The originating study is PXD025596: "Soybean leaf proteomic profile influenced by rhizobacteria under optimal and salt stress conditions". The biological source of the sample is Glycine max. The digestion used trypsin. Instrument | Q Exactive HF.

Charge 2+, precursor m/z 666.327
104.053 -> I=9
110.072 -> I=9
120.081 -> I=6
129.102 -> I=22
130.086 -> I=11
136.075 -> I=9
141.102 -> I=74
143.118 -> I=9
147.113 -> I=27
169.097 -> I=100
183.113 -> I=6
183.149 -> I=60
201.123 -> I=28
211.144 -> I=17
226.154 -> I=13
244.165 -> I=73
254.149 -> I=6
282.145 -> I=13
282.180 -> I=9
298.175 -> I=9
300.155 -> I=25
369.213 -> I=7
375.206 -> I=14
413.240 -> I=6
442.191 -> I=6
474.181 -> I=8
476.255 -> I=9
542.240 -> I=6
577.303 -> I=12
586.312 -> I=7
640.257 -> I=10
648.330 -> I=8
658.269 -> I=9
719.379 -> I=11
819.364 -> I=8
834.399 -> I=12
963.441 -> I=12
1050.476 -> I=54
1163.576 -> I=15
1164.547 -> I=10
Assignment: APISEDAATTMPK (99%)
Modifications: none | Observed mass: 1330.639 Da
Annotation:
y1	147.113
y2	244.165
y3	375.206
y4	476.255
y5	577.303
y6	648.330
y7	719.379
y8	834.399
y9	963.441
y10	1050.476
y11	1163.576
b2	169.097
b3	282.180
b4	369.213
y1-H2O	129.102
y1-NH3	130.086
y2-H2O	226.154
a2	141.102
int. IS-H2O	183.113
int. PI-CO	183.149
int. IS	201.123
int. PI	211.144
int. PIS	298.175
imm(M)	104.053